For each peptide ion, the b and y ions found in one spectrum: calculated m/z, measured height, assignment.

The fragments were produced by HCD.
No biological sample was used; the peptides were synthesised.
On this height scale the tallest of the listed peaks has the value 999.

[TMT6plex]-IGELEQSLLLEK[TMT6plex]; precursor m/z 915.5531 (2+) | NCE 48
343.254|420 b1
376.276|470 y1
400.276|370 b2
505.318|160 y2
529.318|999 b3
618.402|150 y3
642.402|300 b4
731.486|70 y4
771.445|340 b5
844.570|20 y5
899.504|190 b6
931.603|20 y6
986.536|170 b7
1099.620|40 b8
1212.704|20 b9

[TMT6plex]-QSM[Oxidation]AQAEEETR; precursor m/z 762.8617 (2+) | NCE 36
175.119|380 y1
276.167|999 y2
358.229|619 b1
405.209|280 y3
445.261|200 b2
534.252|400 y4
592.296|90 b3
734.332|160 y6
791.392|130 b5
933.427|230 y8
991.472|170 b7
1120.514|70 b8
1167.495|100 y10
1249.557|140 b9

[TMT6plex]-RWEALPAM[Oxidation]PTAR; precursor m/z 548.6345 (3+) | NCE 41
175.119|480 y1
193.639|100 b1(2+)
222.632|50 y4(2+)
246.156|110 y2
286.679|40 b2(2+)
347.204|60 y3
351.200|869 b3(2+)
380.195|20 y7(2+)
386.271|130 b1
386.719|460 b4(2+)
443.261|400 b5(2+)
444.257|609 y4
491.787|270 b6(2+)
527.306|999 b7(2+)
591.292|40 y5
600.823|30 b8(2+)
662.329|50 y6
701.393|290 b3
759.382|60 y7
772.430|310 b4
885.514|220 b5
1053.604|50 b7

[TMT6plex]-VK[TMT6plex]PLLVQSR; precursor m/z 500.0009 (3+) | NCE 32
175.119|390 y1
262.151|30 y2
329.239|210 b1
343.752|999 b2(2+)
390.210|70 y3
448.820|350 b4(2+)
489.278|120 y4
505.362|769 b5(2+)
554.897|699 b6(2+)
585.382|619 y8(2+)
602.362|140 y5
618.926|509 b7(2+)
662.442|280 b8(2+)
686.497|40 b2
715.446|50 y6
812.499|729 y7

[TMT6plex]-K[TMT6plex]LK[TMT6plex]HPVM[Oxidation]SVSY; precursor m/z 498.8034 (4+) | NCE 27
182.081|729 y1
269.113|649 y2
398.948|220 b4(3+)
431.299|20 b5(3+)
464.322|320 b6(3+)
513.333|300 b7(3+)
529.389|20 b3(2+)
542.344|679 b8(3+)
575.367|999 b9(3+)
597.918|130 b4(2+)
604.378|889 b10(3+)

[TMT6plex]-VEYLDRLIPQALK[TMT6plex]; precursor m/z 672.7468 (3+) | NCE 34
329.239|269 b1
376.276|346 y1
393.258|692 y5(2+)
458.281|269 b2
489.360|192 y2
503.282|346 b6(2+)
559.824|192 b7(2+)
560.397|230 y3
584.392|999 y8(2+)
616.366|577 b8(2+)
621.345|77 b3
641.906|38 y9(2+)
688.456|77 y4
698.448|77 y10(2+)
728.922|115 b10(2+)
734.429|115 b4
764.440|115 b11(2+)
779.980|230 y11(2+)
785.508|768 y5
820.982|115 b12(2+)
844.501|307 y12(2+)
849.456|230 b5
898.592|38 y6
1231.725|77 b8

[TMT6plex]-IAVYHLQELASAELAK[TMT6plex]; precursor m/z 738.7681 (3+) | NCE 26
343.254|30 b1
376.276|380 y1
407.245|190 b5(2+)
414.291|20 b2
447.313|509 y2
463.787|130 b6(2+)
513.360|20 b3
527.816|320 b7(2+)
560.397|340 y3
592.337|839 b8(2+)
644.869|20 y10(2+)
648.879|849 b9(2+)
676.423|100 b4
684.398|999 b10(2+)
689.440|440 y4
701.411|20 y11(2+)
727.914|370 b11(2+)
760.477|310 y5
763.432|120 b12(2+)
769.941|20 y12(2+)
813.482|120 b5
827.954|689 b13(2+)
847.509|559 y6
884.496|430 b14(2+)
918.546|410 y7
920.014|260 b15(2+)
926.566|90 b6
1031.630|150 y8
1054.625|10 b7
1160.672|120 y9
1183.667|20 b8
1288.731|70 y10
1401.815|20 y11

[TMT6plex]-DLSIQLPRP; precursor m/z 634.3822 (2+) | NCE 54
116.071|160 y1
272.172|190 y2
345.197|869 b1
369.224|120 y3
458.281|450 b2
482.309|30 y4
545.313|999 b3
658.397|170 b4
786.456|90 b5
923.567|30 y8

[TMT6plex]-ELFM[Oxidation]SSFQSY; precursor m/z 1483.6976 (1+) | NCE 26
359.213|420 b1
472.297|729 b2
619.365|999 b3
766.401|629 b4
853.433|430 b5
940.465|569 b6
1087.533|529 b7
1215.592|599 b8
1302.624|270 b9

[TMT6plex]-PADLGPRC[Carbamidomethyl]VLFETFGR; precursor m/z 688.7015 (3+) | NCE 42
175.119|879 y1
232.140|110 y2
379.209|80 y3
468.777|90 b7(2+)
480.257|320 y4
513.287|999 b3
548.792|60 b8(2+)
598.326|110 b9(2+)
609.299|120 y5
626.371|120 b4
654.868|180 b10(2+)
683.393|270 b5
691.356|40 y11(2+)
719.867|50 y12(2+)
728.403|80 b11(2+)
756.367|220 y6
776.409|549 y13(2+)
780.445|20 b6
792.924|100 b12(2+)
843.448|20 b13(2+)
945.493|70 b15(2+)
968.520|90 y8
1128.551|80 y9

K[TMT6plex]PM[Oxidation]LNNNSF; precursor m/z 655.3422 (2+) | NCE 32
166.086|120 y1
253.118|140 y2
358.222|100 b4(2+)
367.161|50 y3
415.244|220 b5(2+)
455.318|999 b2
472.265|160 b6(2+)
529.287|240 b7(2+)
572.803|310 b8(2+)
602.353|300 b3
708.331|60 y6
715.437|390 b4
829.480|410 b5
943.523|260 b6
1057.566|80 b7

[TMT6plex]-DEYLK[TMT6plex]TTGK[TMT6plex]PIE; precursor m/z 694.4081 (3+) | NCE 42
148.060|30 y1
261.145|140 y2
345.197|859 b1
358.197|380 y3
474.240|999 b2
554.326|290 b5(2+)
604.850|170 b6(2+)
637.303|959 b3
655.374|130 b7(2+)
666.419|130 y8(2+)
683.885|210 b8(2+)
715.455|180 y4
722.961|80 y9(2+)
750.387|619 b4
772.477|310 y5
804.492|90 y10(2+)
862.513|30 b9(2+)
869.014|110 y11(2+)
873.524|240 y6
974.572|310 y7
1107.645|150 b5
1309.740|30 b7
1331.830|40 y8
1366.762|80 b8

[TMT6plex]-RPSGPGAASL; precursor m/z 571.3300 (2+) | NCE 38
132.102|260 y1
219.134|669 y2
290.171|50 y3
362.719|70 b5(2+)
386.271|210 b1
391.230|200 b6(2+)
418.230|230 y5
426.748|809 b7(2+)
462.267|999 b8(2+)
505.783|799 b9(2+)
515.282|799 y6
570.356|20 b3
572.304|40 y7
627.378|70 b4
756.389|60 y9
781.452|60 b6
852.489|150 b7
923.526|140 b8
1010.558|40 b9

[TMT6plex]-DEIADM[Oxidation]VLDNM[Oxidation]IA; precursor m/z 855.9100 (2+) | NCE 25
203.139|115 y2
345.197|77 b1
350.174|231 y3
464.217|77 y4
474.240|115 b2
587.324|269 b3
658.361|307 b4
773.388|307 b5
920.423|461 b6
1019.492|999 b7
1132.576|730 b8
1247.603|307 b9
1361.646|154 b10